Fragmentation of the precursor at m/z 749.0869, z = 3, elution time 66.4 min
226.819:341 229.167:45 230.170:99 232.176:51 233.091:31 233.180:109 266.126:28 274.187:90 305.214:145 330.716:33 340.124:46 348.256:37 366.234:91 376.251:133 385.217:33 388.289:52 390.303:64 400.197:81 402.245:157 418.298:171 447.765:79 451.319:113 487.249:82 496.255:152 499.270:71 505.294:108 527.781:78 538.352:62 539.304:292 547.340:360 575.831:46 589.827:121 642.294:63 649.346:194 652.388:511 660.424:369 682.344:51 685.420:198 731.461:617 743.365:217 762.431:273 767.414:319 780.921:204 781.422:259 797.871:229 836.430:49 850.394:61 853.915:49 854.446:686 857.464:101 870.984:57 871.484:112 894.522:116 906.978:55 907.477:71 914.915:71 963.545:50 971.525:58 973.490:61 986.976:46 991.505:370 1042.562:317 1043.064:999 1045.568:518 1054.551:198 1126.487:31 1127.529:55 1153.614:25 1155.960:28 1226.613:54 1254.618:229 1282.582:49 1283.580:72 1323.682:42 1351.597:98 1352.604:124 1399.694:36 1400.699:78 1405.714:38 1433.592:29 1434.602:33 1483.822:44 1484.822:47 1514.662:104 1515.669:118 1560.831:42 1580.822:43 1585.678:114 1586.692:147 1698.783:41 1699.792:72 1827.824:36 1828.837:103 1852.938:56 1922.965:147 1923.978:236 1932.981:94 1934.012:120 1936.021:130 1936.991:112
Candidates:
1. (tmtpro)-AESGIPYRPIGDFSK(tmtpro) (confidence 0.99)
Calculated mass: 2244.2400 Da; Matched intensity: 21%; Taxon: Bdellovibrio bacteriovorus
Ions assigned:
ion	m/z
b13++	854.446
b5+	762.431
b12++ isotope	781.422
b12++	780.921
y3+	685.420
b4+	649.346
intact tag	305.214
b1+	376.251
b8++	589.827
y1+	451.319
y13++ isotope	871.484
b2+	505.294
y5+	857.464
y2+	538.352
y13++	870.984
y10+ isotope	1484.822
y10+	1483.822
b12+	1560.831
a1+	348.256

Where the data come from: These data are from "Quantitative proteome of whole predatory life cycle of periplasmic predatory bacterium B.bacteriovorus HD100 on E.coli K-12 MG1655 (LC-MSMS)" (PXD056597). In terms of species, the sample is from Bdellovibrio bacteriovorus HD100. Conditions of this sample: strain: HD100 and K-12 MG1655; material: cell pellet; genotype: wild type; medium: Ca/HEPES buffer. Digest: trypsin. Measured on Orbitrap Fusion Lumos.